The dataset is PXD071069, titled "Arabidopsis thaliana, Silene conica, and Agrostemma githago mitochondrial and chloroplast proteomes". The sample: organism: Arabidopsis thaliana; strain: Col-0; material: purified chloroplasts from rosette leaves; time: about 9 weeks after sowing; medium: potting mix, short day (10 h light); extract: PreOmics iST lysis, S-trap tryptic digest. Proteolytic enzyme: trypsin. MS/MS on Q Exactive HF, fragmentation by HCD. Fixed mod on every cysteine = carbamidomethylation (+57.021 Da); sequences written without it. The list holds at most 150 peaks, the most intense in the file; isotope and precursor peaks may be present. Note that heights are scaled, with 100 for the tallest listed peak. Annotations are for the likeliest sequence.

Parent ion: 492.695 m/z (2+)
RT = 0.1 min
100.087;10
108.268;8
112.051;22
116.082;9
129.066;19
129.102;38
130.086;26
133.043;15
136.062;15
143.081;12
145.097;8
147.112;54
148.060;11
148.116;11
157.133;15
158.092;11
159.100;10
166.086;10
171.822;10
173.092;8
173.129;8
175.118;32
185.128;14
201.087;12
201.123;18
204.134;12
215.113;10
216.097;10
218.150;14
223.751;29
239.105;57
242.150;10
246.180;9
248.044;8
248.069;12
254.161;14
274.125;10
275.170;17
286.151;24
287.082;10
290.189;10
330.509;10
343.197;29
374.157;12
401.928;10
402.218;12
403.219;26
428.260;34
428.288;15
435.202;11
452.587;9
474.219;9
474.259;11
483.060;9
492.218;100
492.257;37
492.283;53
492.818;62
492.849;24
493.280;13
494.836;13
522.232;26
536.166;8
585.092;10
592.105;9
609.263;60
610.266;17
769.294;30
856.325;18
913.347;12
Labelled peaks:
129.066,b2
129.102,y1-H2O
130.086,y1-NH3
133.043,imm(C(cam))
147.112,y1
148.116,y1 iso1
204.134,y2
216.097,b3
275.170,y3
435.202,y4
522.232,y5
609.263,y6
610.266,y6 iso1
769.294,y7
856.325,y8
913.347,y9
Best hit: AGSCSSCAGK
How sure: very strong
Other contenders: n/a
Theoretical neutral mass: 983.3801 Da
Share of listed intensity explained: 28%
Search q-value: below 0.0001